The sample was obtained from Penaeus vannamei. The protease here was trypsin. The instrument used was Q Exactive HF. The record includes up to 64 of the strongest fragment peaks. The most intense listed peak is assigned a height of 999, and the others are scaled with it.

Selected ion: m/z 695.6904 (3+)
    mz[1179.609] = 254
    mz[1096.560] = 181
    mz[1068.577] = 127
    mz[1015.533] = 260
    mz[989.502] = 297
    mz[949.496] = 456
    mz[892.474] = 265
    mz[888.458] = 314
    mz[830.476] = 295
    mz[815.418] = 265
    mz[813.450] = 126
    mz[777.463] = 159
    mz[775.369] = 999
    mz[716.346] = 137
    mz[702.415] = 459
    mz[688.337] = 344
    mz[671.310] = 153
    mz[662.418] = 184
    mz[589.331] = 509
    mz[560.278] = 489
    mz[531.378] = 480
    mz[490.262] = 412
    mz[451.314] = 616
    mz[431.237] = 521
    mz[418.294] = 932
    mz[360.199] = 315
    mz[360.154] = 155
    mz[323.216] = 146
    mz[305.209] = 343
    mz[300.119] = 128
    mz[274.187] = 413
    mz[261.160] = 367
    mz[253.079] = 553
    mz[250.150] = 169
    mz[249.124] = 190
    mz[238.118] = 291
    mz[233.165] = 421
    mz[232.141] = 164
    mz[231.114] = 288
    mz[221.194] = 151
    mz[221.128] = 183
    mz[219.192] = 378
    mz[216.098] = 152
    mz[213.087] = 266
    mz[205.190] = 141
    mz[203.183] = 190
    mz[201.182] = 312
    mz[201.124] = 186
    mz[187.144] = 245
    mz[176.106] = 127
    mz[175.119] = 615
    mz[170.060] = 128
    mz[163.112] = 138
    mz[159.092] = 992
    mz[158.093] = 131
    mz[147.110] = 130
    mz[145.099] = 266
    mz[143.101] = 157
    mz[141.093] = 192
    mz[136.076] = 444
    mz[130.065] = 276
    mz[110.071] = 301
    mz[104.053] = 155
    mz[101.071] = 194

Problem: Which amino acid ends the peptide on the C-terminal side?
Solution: Arginine, R.

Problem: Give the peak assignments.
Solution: 175.119 is y1; 232.141 is y2; 360.199 is y4; 431.237 is y5; 560.278 is y6; 688.337 is y7; 775.369 is y8; 888.458 is y9; 989.502 is y10; 418.294 is b1; 531.378 is b2; 662.418 is b3; 892.474 is b5; 949.496 is b6; 1096.560 is b7; 158.093 is y1-NH3; 671.310 is y7-NH3; 1179.609 is b8-H2O; 1068.577 is a7; 101.071 is imm. Q; 104.053 is imm. M

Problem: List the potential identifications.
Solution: [iTRAQ8plex]-ILMDDGFTLSQEAGAGR
ID confidence: confident

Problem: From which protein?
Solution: Uncharacterized protein (C7M84_004173, A0A3R7MI71), residues 88 to 104.

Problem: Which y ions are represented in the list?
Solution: y1, y2, y4, y5, y6, y7, y8, y9 and y10.

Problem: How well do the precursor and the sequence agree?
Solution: The expected m/z is 695.6911, making the error -1.0 ppm.

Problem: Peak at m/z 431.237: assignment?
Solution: For m/z 431.237, the assignment is y5: the last 5 residues (AGAGR), charge 1+.